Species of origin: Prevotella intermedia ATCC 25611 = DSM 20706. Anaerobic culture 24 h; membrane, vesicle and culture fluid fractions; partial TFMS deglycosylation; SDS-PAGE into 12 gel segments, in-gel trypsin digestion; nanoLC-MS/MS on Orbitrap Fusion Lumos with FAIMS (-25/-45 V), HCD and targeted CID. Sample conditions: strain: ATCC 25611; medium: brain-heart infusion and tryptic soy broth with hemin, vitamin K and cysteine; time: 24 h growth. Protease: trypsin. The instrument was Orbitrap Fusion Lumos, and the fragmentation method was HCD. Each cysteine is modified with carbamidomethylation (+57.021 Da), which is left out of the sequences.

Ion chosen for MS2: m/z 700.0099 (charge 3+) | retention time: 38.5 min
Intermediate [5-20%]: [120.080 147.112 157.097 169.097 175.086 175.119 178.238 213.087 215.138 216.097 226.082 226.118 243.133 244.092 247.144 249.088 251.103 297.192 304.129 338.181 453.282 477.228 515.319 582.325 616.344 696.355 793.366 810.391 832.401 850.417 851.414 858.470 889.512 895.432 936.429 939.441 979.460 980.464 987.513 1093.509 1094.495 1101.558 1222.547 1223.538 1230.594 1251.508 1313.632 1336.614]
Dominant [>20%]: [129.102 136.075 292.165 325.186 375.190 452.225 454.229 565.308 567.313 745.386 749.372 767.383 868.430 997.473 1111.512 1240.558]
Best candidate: YKPAGVEIENETW[Oxidation]LNYR, probable
Mass error: -4.2 ppm
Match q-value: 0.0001
Order taken from the database: Y1-K2, P3-V6
Assignments: 129.102 = internal GV-28; 136.075 = imm(Y); 157.097 = internal GV; 169.097 = internal PA; 175.119 = y1; 215.138 = internal EI-28; 216.097 = internal EN-28; 226.082 = internal EN-18; 226.118 = internal PAG; 243.133 = internal EI; 244.092 = internal EN; 292.165 = b2; 297.192 = internal KPA; 304.129 = internal TW[Oxidation]; 325.186 = internal PAGV; 338.181 = y2; 452.225 = y3; 454.229 = internal PAGVE; 565.308 = y4; 567.313 = internal PAGVEI; 616.344 = b6; 745.386 = b7; 767.383 = y5; 850.417 = y6-18; 858.470 = b8; 868.430 = y6; 979.460 = y7-18; 980.464 = y7-18 isotope; 987.513 = b9; 997.473 = y7; 1093.509 = y8-18; 1094.495 = y8-17; 1101.558 = b10; 1111.512 = y8; 1222.547 = y9-18; 1223.538 = y9-17; 1230.594 = b11; 1240.558 = y9; 1313.632 = b12-18; 1336.614 = y10-17